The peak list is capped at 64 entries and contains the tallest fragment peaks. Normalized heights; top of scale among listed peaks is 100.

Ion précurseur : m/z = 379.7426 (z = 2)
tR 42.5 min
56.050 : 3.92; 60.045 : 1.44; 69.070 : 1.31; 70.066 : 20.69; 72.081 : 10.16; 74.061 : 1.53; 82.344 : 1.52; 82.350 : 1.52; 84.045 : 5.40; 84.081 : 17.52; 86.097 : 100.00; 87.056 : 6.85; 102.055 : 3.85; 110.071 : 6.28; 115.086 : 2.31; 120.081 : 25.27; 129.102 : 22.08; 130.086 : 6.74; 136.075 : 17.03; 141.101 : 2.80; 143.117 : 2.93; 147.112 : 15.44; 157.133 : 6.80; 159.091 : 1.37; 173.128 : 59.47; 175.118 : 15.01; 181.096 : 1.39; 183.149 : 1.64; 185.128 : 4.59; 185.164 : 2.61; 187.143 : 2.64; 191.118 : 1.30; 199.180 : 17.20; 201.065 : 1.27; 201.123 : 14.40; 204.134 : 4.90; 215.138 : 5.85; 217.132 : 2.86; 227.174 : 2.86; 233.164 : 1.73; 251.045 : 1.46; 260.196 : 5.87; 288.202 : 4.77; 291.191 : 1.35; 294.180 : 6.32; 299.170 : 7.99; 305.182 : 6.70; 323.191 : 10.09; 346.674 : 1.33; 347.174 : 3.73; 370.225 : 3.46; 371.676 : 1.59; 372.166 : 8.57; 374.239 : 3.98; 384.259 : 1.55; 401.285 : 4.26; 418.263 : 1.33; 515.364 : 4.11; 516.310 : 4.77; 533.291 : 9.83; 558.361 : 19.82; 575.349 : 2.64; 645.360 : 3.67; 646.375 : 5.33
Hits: {"SIANILK": "possible, 50%", "SIALNLK": "unlikely, 10%"}
Peaks accounted for, assuming the first:
147.11: y1 +K
260.20: y2 +L
558.36: y5 +ANI
201.12: b2 +SI
129.10: y1-H2O
130.09: y1-NH3
60.05: a1
173.13: a2
157.13: internal IA-CO
185.13: internal IA
199.18: internal IL-CO
227.17: internal IL
299.17: internal IAN
84.08: Imm-K-NH3
86.10: Imm-L/I
87.06: Imm-N

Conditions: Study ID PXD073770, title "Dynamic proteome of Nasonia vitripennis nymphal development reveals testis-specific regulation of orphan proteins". The origin of the sample is Nasonia vitripennis. Digested with trypsin. Data acquired on Q Exactive HF.